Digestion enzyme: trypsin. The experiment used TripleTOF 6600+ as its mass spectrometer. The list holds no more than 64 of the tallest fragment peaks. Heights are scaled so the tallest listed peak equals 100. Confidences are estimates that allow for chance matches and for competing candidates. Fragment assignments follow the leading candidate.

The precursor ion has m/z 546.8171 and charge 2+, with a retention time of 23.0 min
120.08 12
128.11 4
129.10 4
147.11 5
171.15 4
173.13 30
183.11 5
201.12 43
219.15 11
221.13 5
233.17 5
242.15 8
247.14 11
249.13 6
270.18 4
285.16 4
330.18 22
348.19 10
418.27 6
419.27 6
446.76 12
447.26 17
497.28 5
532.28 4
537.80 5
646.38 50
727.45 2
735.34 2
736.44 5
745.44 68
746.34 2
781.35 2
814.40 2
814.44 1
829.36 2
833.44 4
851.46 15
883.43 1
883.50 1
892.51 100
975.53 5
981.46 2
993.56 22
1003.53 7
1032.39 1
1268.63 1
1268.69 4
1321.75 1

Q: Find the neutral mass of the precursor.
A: The expression (m/z − 1.00728) × 2 evaluates to 1091.620 Da.

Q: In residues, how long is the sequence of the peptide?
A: It has 10 residues.

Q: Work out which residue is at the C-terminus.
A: Lysine (K)

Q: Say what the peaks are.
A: immonium F (120.08); y1 (147.11); a2 (173.13); b2-H2O (183.11); b2 (201.12); int. FV (247.14); b3-H2O (330.18); b3 (348.19); y4 (418.27); a4 (419.27); y8 2+ (446.76); b4 (447.26); y9 2+ (497.28); y6 (646.38); y7 (745.44); y8 (892.51); y9 (993.56)

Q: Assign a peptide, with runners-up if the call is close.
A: VTFVVEGLTK
Match confidence: 0.99

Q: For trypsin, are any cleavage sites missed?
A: There are none.

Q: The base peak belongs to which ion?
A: Peak at m/z 892.51, assigned y8: the last 8 residues (FVVEGLTK), charge 1+.